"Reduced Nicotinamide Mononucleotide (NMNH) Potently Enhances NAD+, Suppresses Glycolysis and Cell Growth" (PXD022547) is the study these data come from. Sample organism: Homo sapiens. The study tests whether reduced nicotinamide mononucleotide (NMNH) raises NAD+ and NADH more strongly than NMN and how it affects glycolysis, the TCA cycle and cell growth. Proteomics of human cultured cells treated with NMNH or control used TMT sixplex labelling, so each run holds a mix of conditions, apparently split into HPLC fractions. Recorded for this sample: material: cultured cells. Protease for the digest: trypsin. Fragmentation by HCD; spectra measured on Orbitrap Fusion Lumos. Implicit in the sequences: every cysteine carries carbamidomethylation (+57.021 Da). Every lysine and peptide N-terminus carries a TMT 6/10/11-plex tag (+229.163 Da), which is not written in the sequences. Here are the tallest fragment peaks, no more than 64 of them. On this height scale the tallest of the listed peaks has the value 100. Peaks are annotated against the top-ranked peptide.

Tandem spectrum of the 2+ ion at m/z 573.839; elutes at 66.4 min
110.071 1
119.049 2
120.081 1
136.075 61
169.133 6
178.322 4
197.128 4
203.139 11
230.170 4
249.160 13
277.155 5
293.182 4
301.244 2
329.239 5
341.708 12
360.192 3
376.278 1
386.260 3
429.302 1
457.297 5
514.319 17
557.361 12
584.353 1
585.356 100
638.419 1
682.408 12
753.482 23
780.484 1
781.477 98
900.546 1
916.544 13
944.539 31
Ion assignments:
y2 +LA	203.139
b1 +V	329.239
b2 +G	386.260
b3 +A	457.297
b4 +G	514.319
b5 +A	585.356
b6 +P	682.408
b7 +V	781.477
b8 +Y	944.539
a1	301.244
a3	429.302
a5	557.361
a7	753.482
a8	916.544
int. PV-CO	169.133
int. PV	197.128
int. YL-CO	249.160
int. YL	277.155
int. PVY	360.192
Imm-Y	136.075
whole tag	230.170
Possible peptides: {"VGAGAPVYLA": "99%"}
Bond coverage: 8 of 9
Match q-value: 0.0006
Precursor neutral mass: 1145.663 Da
Termini: one end was not made by the enzyme
Stretches of unproven order: L9-A10